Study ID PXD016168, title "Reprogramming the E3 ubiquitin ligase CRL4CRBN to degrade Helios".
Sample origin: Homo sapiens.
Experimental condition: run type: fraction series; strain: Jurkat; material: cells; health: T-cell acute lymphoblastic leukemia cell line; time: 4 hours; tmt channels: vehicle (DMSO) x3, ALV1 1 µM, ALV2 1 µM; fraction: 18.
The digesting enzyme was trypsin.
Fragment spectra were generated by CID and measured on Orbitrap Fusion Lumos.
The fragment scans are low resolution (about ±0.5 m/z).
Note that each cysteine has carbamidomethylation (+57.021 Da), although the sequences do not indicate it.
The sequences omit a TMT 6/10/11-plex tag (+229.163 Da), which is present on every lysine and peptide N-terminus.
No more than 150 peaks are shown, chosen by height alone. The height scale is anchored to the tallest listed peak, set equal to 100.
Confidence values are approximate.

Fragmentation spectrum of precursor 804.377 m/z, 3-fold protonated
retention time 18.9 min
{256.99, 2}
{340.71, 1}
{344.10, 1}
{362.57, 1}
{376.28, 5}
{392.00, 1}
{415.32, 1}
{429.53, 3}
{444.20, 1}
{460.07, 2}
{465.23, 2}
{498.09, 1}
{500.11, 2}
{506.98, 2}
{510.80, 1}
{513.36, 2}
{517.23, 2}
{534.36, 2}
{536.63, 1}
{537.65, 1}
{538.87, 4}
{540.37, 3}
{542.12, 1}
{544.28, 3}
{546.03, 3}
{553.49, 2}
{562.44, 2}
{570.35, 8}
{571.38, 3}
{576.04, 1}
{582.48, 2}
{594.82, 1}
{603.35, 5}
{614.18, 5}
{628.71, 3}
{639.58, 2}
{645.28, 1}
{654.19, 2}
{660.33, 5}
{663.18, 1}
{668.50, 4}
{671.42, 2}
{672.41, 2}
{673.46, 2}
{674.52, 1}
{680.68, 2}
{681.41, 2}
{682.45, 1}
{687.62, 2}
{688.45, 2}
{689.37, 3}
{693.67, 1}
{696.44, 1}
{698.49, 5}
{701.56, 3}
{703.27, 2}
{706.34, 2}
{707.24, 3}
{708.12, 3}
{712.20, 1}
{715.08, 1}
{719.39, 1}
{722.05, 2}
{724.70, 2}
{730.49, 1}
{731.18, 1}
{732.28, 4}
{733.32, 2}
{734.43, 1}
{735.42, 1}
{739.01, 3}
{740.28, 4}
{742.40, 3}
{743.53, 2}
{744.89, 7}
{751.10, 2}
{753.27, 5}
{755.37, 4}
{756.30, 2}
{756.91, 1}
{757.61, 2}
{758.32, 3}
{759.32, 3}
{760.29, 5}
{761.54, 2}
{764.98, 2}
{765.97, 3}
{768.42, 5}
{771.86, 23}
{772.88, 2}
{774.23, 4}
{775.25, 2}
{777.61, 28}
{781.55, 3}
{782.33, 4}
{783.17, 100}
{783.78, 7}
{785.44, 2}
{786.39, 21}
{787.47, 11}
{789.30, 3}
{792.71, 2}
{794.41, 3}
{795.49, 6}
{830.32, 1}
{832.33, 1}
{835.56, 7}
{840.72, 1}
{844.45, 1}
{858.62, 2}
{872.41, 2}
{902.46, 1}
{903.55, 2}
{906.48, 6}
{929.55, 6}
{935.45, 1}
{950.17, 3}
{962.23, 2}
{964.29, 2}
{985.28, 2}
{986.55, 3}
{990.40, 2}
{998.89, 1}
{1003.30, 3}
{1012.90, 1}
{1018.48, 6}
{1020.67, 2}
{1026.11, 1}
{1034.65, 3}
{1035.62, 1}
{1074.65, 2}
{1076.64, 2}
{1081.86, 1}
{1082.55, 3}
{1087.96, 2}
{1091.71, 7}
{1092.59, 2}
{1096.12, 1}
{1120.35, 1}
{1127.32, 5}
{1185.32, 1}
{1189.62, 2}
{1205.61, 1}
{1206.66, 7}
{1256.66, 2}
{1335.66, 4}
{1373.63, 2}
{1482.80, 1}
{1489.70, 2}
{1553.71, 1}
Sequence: NAEYQANADEM[Oxidation]ACQGHK (99%)
Formula: C93[13C]8H157N27[15N]2O35S2; Calculated monoisotopic mass: 2410.1047 Da; Explained intensity: 20%; Bonds covered: 14 of 16
Peak labels: 376.28 = y1, 513.36 = y2, 544.28 = b3, 570.35 = y3, 571.38 = y3 iso1, 603.35 = y8(2+), 689.37 = b4-18, 698.49 = y4, 777.61 = b12(2+), 835.56 = b5, 906.48 = b6, 929.55 = y6, 1018.48 = b16(2+), 1020.67 = b7, 1034.65 = y16(2+), 1091.71 = b8, 1092.59 = b8 iso1, 1206.66 = b9, 1335.66 = b10